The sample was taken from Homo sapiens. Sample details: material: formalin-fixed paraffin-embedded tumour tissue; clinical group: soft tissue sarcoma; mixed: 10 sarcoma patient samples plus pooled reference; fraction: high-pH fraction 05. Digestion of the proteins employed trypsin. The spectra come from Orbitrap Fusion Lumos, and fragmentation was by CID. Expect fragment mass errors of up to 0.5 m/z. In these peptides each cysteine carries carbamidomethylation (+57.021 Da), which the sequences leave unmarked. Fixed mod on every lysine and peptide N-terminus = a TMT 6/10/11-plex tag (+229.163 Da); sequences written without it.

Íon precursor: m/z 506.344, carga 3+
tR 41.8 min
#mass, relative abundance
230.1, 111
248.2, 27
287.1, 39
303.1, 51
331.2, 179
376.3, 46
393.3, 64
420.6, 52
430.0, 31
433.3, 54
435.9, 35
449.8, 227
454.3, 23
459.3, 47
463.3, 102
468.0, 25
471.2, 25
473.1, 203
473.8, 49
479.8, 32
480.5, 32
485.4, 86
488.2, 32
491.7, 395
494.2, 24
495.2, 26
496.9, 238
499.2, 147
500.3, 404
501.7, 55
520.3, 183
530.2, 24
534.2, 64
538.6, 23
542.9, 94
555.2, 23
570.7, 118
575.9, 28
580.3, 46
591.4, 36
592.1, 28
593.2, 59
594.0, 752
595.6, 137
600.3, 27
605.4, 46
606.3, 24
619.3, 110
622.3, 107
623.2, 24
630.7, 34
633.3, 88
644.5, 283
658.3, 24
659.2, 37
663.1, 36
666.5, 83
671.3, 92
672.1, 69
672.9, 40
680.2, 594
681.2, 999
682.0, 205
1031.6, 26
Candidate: TPKIVSGK, probability 99%
Intensity explained: 30% | Backbone bonds with an ion: 5 of 7 | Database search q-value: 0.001 | Organism: Homo sapiens | Precursor neutral mass: 1516.010 Da | Order not shown by the fragments: P2-I4
Peak identities:
303.1  a1+
331.2  b1+
376.3  y1+
433.3  y2+
449.8  b4++
499.2  b5++
500.3  p-H2O+++
520.3  y3+
542.9  b6++
594.0  y7++
619.3  y4+